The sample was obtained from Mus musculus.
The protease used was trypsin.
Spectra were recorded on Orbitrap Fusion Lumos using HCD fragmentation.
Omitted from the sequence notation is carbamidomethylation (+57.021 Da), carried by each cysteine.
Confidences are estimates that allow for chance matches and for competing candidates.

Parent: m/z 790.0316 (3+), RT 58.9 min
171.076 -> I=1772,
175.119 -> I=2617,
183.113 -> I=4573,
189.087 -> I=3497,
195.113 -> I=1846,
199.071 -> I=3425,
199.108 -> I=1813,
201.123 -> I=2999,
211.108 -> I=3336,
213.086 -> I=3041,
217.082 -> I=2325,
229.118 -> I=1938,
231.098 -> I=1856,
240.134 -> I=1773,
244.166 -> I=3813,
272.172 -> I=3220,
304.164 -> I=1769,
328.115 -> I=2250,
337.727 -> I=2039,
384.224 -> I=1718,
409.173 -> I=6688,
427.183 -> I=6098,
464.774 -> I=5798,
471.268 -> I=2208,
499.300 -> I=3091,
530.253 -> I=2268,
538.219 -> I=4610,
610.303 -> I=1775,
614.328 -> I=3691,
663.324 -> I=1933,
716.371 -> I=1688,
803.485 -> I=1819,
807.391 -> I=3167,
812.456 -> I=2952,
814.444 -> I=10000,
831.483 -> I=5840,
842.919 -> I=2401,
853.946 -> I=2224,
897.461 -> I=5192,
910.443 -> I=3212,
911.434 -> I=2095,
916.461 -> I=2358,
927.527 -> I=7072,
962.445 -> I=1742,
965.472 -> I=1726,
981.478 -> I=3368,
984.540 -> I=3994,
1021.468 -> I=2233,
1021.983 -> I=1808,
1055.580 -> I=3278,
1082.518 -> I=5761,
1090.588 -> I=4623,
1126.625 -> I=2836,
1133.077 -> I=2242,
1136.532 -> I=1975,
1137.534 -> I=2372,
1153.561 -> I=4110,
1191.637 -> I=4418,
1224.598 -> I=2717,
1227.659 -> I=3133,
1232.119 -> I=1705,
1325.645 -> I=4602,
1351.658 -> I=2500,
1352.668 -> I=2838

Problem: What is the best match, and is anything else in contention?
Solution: [-17.0265]-QVDTEEAGMVTAATASNVKAS[+79.9663]PK
Confidence: very high, 99%

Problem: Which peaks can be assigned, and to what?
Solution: 183.11 is a2, 189.09 is internal-DT-CO, 199.07 is internal-DT-H2O, 201.12 is internal-VT, 211.11 is b2, 213.09 is internal-TE-H2O, 217.08 is internal-DT, 231.10 is internal-TE, 244.17 is y2, 384.22 is y4-H3PO4, 409.17 is b4-H2O, 427.18 is b4, 538.22 is b5-H2O, 610.30 is y5, 663.32 is y13^2, 812.46 is y8-H3PO4, 910.44 is y8, 962.45 is y19-H2O^2, 981.48 is y9, 984.54 is y10-H3PO4, 1021.98 is y20^2, 1055.58 is y11-H3PO4, 1082.52 is y10, 1126.63 is y12-H3PO4, 1136.53 is y11-NH3, 1137.53 is y11-NH3 iso1, 1153.56 is y11, 1224.60 is y12, 1227.66 is y13-H3PO4, 1325.65 is y13

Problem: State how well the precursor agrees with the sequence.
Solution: +2.7 ppm, based on a calculated m/z of 790.0295.